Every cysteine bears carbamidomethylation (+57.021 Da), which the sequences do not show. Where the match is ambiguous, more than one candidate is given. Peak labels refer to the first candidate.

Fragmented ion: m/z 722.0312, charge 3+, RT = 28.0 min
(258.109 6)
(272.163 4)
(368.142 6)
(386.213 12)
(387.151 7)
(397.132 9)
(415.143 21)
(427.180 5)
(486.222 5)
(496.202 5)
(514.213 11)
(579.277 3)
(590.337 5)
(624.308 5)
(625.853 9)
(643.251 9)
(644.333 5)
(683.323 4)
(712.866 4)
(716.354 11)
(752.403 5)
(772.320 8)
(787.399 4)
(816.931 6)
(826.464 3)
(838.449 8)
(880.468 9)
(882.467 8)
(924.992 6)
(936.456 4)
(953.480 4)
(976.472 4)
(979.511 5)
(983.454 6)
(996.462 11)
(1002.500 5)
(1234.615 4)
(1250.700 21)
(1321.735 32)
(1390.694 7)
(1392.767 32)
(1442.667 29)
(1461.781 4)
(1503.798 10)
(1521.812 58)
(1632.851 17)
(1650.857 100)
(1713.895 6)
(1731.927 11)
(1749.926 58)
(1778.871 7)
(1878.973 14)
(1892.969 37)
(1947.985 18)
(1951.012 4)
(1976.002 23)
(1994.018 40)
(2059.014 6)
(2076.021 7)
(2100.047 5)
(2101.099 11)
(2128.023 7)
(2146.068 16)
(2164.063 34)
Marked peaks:
y3 +NPR 386.213
y7 882.467
y8 +A 953.480
y10++ +II 590.337
y11 +A 1250.700
y11++ 625.853
y12 +A 1321.735
y13 +A 1392.767
y14 +E 1521.812
y15 +E 1650.857
y16 +V 1749.926
y17 +E 1878.973
y18 +S(-18.01) 1947.985
b4 415.143
b5 +V 514.213
b6 +E 643.251
b17 1778.871
y8-NH3 936.456
y14-H2O 1503.798
y14-H2O++ 752.403
y15-H2O 1632.851
y15-H2O++ 816.931
y16-H2O 1731.927
y19-H2O 2059.014
b4-H2O 397.132
b5-H2O 496.202
a3 258.109
a4 387.151
a5 486.222
precursor-NH3+++ 716.354
precursor 2164.063
internal-ES(-18.01)EV 427.180
Sequences that fit:
* SES(-18.01)EVEEAAAIIAQRPDNPR (25%)
* S(-18.01)ESEVEEAAAIIAQRPDNPR (15%)
* SESE(-18.01)VEEAAAIIAQRPDNPR (15%)
* SESEVEE(-18.01)AAAIIAQRPDNPR (15%)
* another sequence or form (30%)
Precursor neutral mass: 2163.072 Da

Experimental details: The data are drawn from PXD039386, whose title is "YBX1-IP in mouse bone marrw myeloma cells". Sample: Mus musculus. Sample details: material: bone marrow myeloma cells; treatment: immunoprecipitation with anti-YBX1 antibody; extract: YBX1 immunoprecipitate, in-gel trypsin digest. Digestion protease: trypsin. Spectra from Q Exactive HF, fragmentation method CID.